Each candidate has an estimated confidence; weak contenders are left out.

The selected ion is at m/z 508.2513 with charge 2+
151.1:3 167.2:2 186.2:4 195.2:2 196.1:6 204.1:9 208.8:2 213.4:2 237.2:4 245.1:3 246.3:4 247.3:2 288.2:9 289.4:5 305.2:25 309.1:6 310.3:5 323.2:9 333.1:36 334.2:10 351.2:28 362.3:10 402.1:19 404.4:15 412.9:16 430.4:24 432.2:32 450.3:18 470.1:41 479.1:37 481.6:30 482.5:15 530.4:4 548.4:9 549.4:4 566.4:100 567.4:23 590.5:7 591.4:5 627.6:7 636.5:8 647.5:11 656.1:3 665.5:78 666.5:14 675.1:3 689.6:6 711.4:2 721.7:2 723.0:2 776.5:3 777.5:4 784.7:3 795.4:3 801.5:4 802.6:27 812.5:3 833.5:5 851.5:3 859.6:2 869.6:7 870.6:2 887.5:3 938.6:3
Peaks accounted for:
y2 +GK	204.1
y3 +T	305.2
y4 +G	362.3
y6 +GF	566.4
y7 +V	665.5
y8 +H	802.6
y8(2+)	402.1
y9 +G	859.6
y9(2+)	430.4
b3 +(+42.01)-NGH	351.2
b4 +V	450.3
b7 +GFG	711.4
b8 +T	812.5
y3-17	288.2
y6-18	548.4
b2-18	196.1
b4-18	432.2
b6-18	636.5
b8-17	795.4
b9-18	851.5
a3	323.2
b3-18 or y7(2+)	333.1
y6-18 iso1	549.4
y6 iso1	567.4
y7 iso1	666.5
Candidate: (+42.01)-NGHVGFGTGK - 90%
PTMs: acetylation on the N-terminus
Calculated monoisotopic mass: 1014.4883 Da
Intensity explained: 64%
Backbone bonds with an ion: 7 of 9
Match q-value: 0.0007
Species: Bacillus subtilis
Observed mass: 1014.488 Da

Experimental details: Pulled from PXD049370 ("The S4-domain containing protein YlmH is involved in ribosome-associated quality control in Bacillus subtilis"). The sample material stems from Bacillus subtilis subsp. subtilis str. 168. Conditions of this sample: strain: 168; material: cells; medium: LB; extract: anti-FLAG affinity pull-down, in-gel tryptic digest. Proteolysis was carried out with trypsin. Acquisition was done on Q Exactive Plus. Low-resolution MS/MS; allow 0.5 m/z on fragment masses.